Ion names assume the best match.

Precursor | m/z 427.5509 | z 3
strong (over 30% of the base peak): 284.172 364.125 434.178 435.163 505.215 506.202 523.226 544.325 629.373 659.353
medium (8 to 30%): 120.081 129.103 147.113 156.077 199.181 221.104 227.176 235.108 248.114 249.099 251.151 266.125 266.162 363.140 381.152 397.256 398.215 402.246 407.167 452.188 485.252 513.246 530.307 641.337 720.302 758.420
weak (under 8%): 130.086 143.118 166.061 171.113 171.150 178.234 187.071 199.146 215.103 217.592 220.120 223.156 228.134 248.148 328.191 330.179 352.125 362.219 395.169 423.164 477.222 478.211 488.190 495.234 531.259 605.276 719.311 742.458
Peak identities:
120.081,imm. F
129.103,y1-18
130.086,y1-17
143.118,internal AV-28
147.113,y1
171.113,internal AV
187.071,internal DA
215.103,internal VD
217.592,b4-18^2+
223.156,internal LH-28
248.114,b2-18
249.099,b2-17
251.151,internal LH
266.125,b2
266.162,y2-18
284.172,y2
330.179,y5^2+
363.140,b3-18
364.125,b3-17
381.152,b3
395.169,internal HDAA
397.256,y3
434.178,b4-18
435.163,b4-17
452.188,b4
495.234,a5
505.215,b5-18
506.202,b5-17
513.246,internal DFLH
523.226,b5
544.325,y4
605.276,b6-17
641.337,y5-18
659.353,y5
719.311,b7-18
720.302,b7-17
758.420,y6
Sequence: QHDAAVDFLHK
Conf.: 99%
Calculated mass: 1279.6309 Da
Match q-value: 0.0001
From protein: Squamous cell carcinoma antigen recognized by T-cells 3 (LOC113502965, A0A7E5WJP9)
Position in protein: 246-256
Taxon: Trichoplusia ni
Precursor neutral mass: 1279.631 Da
Residues the ladder does not order: Q1-H2

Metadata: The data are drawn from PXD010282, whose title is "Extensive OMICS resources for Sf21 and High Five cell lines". Species listed for the study: Spodoptera frugiperda and Trichoplusia ni. The sample: strain: High Five; material: cells; extract: tryptic peptides, high pH reversed-phase prefractionated; method: MaxQuant Andromeda peak list, HCD FTMS. The digest was prepared with trypsin. Processing: isotope clusters collapsed and converted to charge 1; other peaks left as measured.